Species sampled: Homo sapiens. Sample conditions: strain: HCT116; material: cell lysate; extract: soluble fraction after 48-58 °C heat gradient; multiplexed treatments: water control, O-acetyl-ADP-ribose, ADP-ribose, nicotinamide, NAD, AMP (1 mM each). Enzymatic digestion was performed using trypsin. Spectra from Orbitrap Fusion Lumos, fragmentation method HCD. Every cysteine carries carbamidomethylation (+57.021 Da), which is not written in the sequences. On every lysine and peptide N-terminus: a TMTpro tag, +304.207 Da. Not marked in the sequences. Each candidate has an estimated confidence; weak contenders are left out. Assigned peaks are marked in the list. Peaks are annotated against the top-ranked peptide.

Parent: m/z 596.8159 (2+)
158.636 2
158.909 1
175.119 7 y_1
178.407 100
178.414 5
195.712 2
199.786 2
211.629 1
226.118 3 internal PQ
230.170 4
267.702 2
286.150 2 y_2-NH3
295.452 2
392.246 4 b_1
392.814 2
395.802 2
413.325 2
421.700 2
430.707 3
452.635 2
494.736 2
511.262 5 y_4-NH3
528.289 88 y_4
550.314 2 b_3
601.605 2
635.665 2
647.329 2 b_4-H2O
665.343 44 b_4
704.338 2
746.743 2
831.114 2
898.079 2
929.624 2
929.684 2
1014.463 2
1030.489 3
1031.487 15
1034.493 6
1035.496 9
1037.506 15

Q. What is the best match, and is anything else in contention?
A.
1) SGTDPQQR | highly likely